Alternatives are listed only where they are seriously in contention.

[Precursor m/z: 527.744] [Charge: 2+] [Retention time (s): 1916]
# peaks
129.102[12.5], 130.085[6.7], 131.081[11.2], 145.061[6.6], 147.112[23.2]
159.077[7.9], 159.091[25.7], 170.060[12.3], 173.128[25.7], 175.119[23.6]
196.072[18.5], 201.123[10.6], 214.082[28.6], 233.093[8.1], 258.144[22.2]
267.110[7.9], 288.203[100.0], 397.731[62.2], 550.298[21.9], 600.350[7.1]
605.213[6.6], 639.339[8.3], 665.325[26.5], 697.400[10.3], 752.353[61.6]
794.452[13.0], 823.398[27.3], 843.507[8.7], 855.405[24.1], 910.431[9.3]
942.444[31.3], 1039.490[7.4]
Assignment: GSSASDFDIR
Reliability: 99%
Mods: none; Monoisotopic mass: 1053.4727 Da; Bond coverage: 7 of 9; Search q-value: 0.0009; From protein: Anoctamin (ANO6, A0A8C0PIR2); Position in protein: 812-821; Protein's organism: Canis lupus; Observed mass: 1053.473 Da; Order not fixed by the main ion series: G1-S2, F7-D8
Peak annotations: y1 (175.119), y2 (288.203), y4 (550.298), y5 (665.325), y6 (752.353), y7 (823.398), y8 (910.431), b2 (145.061), b3-H2O (214.082), internal SA-CO (131.081), internal SA (159.077)

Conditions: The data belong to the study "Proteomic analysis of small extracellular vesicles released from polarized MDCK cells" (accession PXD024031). The sample material stems from Canis lupus familiaris. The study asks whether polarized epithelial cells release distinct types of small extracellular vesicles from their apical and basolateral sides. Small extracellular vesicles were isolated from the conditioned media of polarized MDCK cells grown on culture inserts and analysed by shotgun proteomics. Conditions of this sample: strain: MDCK; material: small extracellular vesicles (100,000 g pellet) from conditioned medium; medium: culture medium without fetal bovine serum. Proteins were subjected to digestion with trypsin. The mass spectrometer was Q Exactive.